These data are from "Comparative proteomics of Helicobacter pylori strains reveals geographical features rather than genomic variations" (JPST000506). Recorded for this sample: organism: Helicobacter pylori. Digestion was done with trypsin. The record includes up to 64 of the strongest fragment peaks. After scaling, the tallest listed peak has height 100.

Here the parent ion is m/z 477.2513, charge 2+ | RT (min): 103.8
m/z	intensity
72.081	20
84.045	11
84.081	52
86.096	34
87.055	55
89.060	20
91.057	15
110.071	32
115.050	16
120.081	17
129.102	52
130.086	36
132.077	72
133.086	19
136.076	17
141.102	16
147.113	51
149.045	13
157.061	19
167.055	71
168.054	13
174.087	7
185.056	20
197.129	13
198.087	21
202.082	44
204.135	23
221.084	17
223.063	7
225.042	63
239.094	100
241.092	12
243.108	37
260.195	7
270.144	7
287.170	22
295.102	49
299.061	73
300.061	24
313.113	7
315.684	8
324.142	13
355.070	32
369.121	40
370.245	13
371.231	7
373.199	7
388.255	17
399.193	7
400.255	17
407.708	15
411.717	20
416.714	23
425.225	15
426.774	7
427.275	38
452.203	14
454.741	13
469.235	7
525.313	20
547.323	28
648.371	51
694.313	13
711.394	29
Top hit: [+57.0215]-GQWHQLK
Probability correct: 85%
Other candidates: anything else, 15%
PTMs: carbamidomethylation on the N-terminus; Molecular formula: C43H64N14O11; Calculated mass: 952.4879 Da; Precursor mass error: +0.2 ppm; Matched intensity: 30%; Cleavages seen: 6 of 6; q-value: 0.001
Annotated peaks:
72.081	20	unassigned
84.045	11	imm. Q-NH3
84.081	52	imm. K-NH3
86.096	34	imm. L/I
87.055	55	a1
89.060	20	unassigned
91.057	15	unassigned
110.071	32	imm. H
115.050	16	b1
120.081	17	unassigned
129.102	52	y1-H2O
130.086	36	y1-NH3
132.077	72	unassigned
133.086	19	unassigned
136.076	17	unassigned
141.102	16	unassigned
147.113	51	y1
149.045	13	unassigned
157.061	19	unassigned
167.055	71	unassigned
168.054	13	unassigned
174.087	7	unassigned
185.056	20	unassigned
197.129	13	unassigned
198.087	21	unassigned
202.082	44	unassigned
204.135	23	unassigned
221.084	17	unassigned
223.063	7	unassigned
225.042	63	unassigned
239.094	100	unassigned
241.092	12	unassigned
243.108	37	b2
260.195	7	y2
270.144	7	unassigned
287.170	22	unassigned
295.102	49	unassigned
299.061	73	unassigned
300.061	24	unassigned
313.113	7	unassigned
315.684	8	unassigned
324.142	13	unassigned
355.070	32	unassigned
369.121	40	unassigned
370.245	13	y3-H2O
371.231	7	y3-NH3
373.199	7	unassigned
388.255	17	y3
399.193	7	unassigned
400.255	17	unassigned
407.708	15	unassigned
411.717	20	y6-NH3²⁺
416.714	23	unassigned
425.225	15	unassigned
426.774	7	unassigned
427.275	38	unassigned
452.203	14	int. QWH
454.741	13	unassigned
469.235	7	unassigned
525.313	20	y4
547.323	28	unassigned
648.371	51	unassigned
694.313	13	unassigned
711.394	29	y5